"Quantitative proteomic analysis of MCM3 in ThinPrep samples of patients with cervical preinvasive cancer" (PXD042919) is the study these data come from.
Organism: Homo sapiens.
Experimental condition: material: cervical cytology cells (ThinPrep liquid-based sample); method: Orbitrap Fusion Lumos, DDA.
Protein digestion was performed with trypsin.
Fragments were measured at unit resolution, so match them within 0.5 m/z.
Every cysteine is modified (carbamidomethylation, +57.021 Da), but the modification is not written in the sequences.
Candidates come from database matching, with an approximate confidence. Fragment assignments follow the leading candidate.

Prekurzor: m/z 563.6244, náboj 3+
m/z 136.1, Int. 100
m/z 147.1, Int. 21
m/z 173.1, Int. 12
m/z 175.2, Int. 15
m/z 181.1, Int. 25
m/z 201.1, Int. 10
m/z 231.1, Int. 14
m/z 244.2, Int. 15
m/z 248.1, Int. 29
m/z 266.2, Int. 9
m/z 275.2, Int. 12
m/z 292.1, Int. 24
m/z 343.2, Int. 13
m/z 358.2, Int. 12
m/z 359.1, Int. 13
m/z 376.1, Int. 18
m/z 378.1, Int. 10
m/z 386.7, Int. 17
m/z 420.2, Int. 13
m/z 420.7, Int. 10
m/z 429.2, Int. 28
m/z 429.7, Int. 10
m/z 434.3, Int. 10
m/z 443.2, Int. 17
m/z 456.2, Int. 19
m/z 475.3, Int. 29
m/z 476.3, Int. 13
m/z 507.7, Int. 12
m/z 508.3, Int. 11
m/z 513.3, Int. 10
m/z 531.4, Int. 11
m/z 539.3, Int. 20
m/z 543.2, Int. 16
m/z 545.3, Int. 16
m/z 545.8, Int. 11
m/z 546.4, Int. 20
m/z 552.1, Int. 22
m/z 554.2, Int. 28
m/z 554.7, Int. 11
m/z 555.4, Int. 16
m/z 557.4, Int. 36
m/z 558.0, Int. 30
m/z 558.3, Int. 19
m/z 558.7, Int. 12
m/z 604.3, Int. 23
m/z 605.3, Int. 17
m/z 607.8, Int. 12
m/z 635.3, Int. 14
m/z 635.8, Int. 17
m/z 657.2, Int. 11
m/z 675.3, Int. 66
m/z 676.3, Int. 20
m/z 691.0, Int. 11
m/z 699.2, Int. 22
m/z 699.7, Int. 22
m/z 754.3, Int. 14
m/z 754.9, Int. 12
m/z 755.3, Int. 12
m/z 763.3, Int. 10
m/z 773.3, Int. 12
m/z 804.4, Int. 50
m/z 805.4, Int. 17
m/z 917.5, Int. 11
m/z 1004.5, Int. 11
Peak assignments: 147.1 [y1]; 248.1 [y2]; 376.1 [y3]; 475.3 [y4]; 604.3 [y5]; 675.3 [y6]; 804.4 [y7]; 917.5 [y8]; 1004.5 [y9]; 635.8 [y11 2+]; 292.1 [b2]; 420.2 [b3]; 343.2 [b5 2+]; 386.7 [b6 2+]; 443.2 [b7 2+]; 507.7 [b8 2+]; 543.2 [b9 2+]; 607.8 [b10 2+]; 231.1 [y2-NH3]; 358.2 [y3-H2O]; 539.3 [b4-H2O]; 136.1 [imm(Y)]; 676.3 [y6 iso1]; 805.4 [y7 iso1]
Potential peptides:
1. YQKHQSLEAEVQTK	0.99
Mods: none
Formula: C73H117N21O25
Calculated monoisotopic mass: 1687.8529 Da
Precursor mass error: -0.9 ppm
Backbone bonds with an ion: 11 of 13
Measured neutral mass: 1687.851 Da
Residues the ladder does not order: Y1-Q2, H4-Q5